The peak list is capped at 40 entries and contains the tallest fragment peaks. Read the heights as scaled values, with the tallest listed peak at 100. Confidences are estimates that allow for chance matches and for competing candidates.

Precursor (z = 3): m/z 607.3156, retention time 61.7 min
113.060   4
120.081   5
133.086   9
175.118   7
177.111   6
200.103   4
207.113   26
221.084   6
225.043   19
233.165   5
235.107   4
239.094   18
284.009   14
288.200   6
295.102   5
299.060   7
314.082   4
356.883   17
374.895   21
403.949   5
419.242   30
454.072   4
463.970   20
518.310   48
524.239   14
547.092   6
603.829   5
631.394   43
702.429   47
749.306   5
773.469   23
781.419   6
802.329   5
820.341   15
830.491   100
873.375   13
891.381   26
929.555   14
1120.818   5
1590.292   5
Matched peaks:
y1: 175.118
y2: 288.200
y3: 419.242
y4: 518.310
y5: 631.394
y6: 702.429
y7: 773.469
y8: 830.491
y9: 929.555
b2: 235.107
b7: 749.306
b8: 820.341
b9: 891.381
b8-H2O: 802.329
b9-H2O: 873.375
a2: 207.113
int GAA: 200.103
imm. F: 120.081
Peptide call: SFGQDVDAAVGAALVMLR
Probability: 99%
Other candidates: n/a
PTMs: none | Calculated monoisotopic mass: 1818.9298 Da | Precursor mass error: -2.7 ppm | Share of listed intensity explained: 67% | From protein: Sedoheptulokinase (SHPK, Q9UHJ6) | Residues: 453-470 | Measured neutral mass: 1818.925 Da | Order taken from the database: S1-F2, G3-D7

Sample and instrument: This one is from Homo sapiens. Dissociation method: HCD.